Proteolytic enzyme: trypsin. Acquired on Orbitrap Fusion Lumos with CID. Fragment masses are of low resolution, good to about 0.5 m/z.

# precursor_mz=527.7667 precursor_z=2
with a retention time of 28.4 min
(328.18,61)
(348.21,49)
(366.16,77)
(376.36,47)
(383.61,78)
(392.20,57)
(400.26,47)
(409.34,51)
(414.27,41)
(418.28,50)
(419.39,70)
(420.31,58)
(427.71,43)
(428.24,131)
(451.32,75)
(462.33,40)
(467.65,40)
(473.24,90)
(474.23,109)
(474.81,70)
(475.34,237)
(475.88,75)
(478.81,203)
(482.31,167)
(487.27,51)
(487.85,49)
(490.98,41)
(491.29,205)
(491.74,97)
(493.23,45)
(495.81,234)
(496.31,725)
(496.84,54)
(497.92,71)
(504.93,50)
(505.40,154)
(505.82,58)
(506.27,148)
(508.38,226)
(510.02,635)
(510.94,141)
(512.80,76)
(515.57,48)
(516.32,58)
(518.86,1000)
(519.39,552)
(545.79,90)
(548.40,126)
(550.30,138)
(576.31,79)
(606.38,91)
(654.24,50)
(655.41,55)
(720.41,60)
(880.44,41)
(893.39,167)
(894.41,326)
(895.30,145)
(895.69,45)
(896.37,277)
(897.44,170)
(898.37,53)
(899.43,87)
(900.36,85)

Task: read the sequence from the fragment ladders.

The precursor appears at m/z 527.7667 with charge 2+; its neutral mass is 1053.519 Da.

The b-ion series, read from the N-terminus, with a start of 1.007 (one proton):
b1 376.36: +375.35 = A with the terminal +304.21
b2 505.40: +129.04 = E
b3 576.31: +70.91 = A
b5 720.41: +144.10 = a gap that may be G + S (this step gives no order)
b6 880.44: +160.03 = C(+57.02)
Remainder from the last b ion to MH+ minus water: 156.08 = R

That gives [TMTpro]-AEA[144.10]C[Carbamidomethyl]R; these steps do not settle the rest.

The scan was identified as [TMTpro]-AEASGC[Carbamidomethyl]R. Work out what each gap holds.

144.10 = SG (calculated 144.053)
Calculated mass 1053.520 Da; observed 1053.519 Da.

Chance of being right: 0.99
Assignments: 348.21 a1; 376.36 b1; 392.20 y3; 487.27 b2-H2O; 505.40 b2; 518.86 p-H2O 2+; 548.40 a3; 550.30 y5; 576.31 b3; 720.41 b5; 880.44 b6